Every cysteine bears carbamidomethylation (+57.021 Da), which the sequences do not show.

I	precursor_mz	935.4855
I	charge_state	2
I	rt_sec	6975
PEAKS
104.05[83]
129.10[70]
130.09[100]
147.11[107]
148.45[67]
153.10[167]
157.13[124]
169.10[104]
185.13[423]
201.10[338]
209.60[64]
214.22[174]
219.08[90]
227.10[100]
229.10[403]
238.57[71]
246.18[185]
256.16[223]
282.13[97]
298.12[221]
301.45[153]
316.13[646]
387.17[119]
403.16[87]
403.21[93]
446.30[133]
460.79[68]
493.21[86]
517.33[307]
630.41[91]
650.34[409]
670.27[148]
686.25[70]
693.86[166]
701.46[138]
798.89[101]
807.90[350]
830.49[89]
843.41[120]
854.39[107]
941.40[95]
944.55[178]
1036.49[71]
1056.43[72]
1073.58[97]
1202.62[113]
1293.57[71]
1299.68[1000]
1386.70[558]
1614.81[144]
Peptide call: IAAPMSPEENEAIASIVK (0.99)
Mods: none
Formula: C81H136N20O28S
Theoretical neutral mass: 1868.9554 Da
Backbone bonds with an ion: 14 of 17
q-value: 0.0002
Order taken from the database: I1-A2, P4-M5, S15-I16
Annotated peaks:
y(1) 147.11
y(2) 246.18
y(4) 446.30
y(5) 517.33
y(6) 630.41
y(7) 701.46
y(8) 830.49
y(9) 944.55
y(10) 1073.58
y(11) 1202.62
y(12) 1299.68
y(12)++ 650.34
y(13) 1386.70
y(13)++ 693.86
y(15) 1614.81
y(15)++ 807.90
y(16)++ 843.41
b(2) 185.13
b(3) 256.16
y(1)-H2O 129.10
y(1)-NH3 130.09
y(15)-H2O++ 798.89
a(2) 157.13
int. AP 169.10
int. PM-CO 201.10
int. MS 219.08
int. PE 227.10
int. PM 229.10
int. PMS-H2O 298.12
int. PMS 316.13
int. APMS 387.17
int. PEENEA 670.27
imm M 104.05

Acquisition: Sample source (organism): Sus scrofa domesticus. Cleavage enzyme: trypsin. Fragment spectra were generated by HCD and measured on Q Exactive HF.